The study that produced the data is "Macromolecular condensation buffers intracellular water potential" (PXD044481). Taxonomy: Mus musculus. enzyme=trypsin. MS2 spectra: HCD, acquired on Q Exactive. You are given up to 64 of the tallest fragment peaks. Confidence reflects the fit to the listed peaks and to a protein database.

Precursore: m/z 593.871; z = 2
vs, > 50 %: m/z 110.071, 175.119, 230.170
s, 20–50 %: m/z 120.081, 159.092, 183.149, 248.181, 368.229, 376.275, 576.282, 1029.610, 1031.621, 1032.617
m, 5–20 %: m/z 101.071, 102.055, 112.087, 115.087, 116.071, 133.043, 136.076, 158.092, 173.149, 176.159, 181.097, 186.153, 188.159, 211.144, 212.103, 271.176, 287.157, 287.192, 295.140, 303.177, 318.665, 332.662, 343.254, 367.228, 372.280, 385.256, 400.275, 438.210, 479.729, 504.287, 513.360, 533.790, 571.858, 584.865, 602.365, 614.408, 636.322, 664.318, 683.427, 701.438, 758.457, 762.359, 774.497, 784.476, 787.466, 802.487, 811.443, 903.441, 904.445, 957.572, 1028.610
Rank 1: (tmt)-GILTSTPIR
Conf.: 99%
Mods: a TMT 6/10/11-plex tag on the N-terminus; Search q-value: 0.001; Organism: Mus musculus; Order not shown by the fragments: P7-I8
Annotated peaks: 175.12 (y1 +R), 385.26 (y3 +PI), 787.47 (y7), 287.19 (b1 +(tmt)-G), 400.28 (b2 +I), 513.36 (b3 +L), 614.41 (b4 +T), 701.44 (b5 +S), 802.49 (b6 +T), 158.09 (y1-NH3), 271.18 (y2-NH3), 368.23 (y3-NH3), 683.43 (b5-H2O), 784.48 (b6-H2O), 372.28 (a2), 774.50 (a6), 584.87 (precursor-H2O++), 112.09 (imm. R-NH3), 230.17 (tag ion)